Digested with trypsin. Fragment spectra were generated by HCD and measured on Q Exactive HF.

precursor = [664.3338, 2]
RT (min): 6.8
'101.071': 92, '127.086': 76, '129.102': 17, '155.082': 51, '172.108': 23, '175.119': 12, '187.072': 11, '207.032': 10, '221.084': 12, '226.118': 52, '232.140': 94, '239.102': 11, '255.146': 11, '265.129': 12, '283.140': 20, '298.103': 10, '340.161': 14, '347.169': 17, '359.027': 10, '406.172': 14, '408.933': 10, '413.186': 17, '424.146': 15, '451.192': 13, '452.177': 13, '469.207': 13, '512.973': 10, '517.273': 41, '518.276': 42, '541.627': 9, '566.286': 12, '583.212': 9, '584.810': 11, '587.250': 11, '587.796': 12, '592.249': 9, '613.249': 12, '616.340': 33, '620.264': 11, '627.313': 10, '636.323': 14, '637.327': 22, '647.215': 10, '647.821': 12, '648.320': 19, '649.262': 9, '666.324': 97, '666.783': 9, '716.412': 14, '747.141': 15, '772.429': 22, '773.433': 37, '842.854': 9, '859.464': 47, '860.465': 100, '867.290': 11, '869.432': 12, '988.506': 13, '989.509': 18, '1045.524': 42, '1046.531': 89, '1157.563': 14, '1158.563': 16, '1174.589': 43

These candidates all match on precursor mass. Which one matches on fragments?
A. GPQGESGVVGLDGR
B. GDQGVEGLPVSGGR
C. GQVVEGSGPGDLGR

Answer: A

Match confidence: confident, 99%
Identified fragments: Imm-Q 101.071, a2 127.086, b2 155.082, y1 175.119, y2 232.140, a3 255.146, b3-H2O 265.129, b3 283.140, b4 340.161, y3 347.169, b5-H2O 451.192, b5-NH3 452.177, b5 469.207, y5 517.273, y6 616.340, y13-NH3++ 627.313, y8 772.429, y9 859.464, y10 988.506, y11 1045.524